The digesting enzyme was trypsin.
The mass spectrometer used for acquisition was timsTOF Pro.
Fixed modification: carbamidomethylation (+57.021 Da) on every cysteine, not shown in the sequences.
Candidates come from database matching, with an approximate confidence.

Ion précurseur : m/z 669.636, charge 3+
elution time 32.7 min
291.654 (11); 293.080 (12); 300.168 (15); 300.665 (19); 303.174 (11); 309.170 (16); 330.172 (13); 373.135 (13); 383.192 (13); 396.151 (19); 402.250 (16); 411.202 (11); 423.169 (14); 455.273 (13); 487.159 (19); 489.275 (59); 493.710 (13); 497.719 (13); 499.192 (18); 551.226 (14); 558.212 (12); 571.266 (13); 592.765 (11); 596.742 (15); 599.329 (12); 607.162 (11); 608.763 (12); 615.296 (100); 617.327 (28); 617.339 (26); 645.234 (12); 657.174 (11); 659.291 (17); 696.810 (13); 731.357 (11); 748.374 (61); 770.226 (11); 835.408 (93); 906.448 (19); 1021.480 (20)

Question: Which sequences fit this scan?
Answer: PLLMCPNCDASMQSVQR
P(correct): 99%

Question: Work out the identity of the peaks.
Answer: 615.296: b5+, 835.408: y7+, 748.374: y6+, 489.275: y4+, 617.339: y5+, 1021.480: y9+, 487.159: internal-PNCD, 906.448: y8+, 309.170: y5++, 402.250: y3+, 300.168: y5-H2O++, 455.273: b4+, 696.810: y12++, 645.234: internal-PNCDAS, 599.329: y5-H2O+, 303.174: y2+, 731.357: y6-NH3+

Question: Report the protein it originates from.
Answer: Zn finger TFIIB-family transcription factor (CCNA_02595, A0A0H3CCI4), residues 2 to 18.

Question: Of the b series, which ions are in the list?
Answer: b4 and b5.

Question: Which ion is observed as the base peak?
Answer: At m/z 615.296 the ion is b5+, which denotes the first 5 residues (PLLMC), charge 1+.

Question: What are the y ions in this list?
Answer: y2, y3, y4, y5, y6, y7, y8, y9 and y12.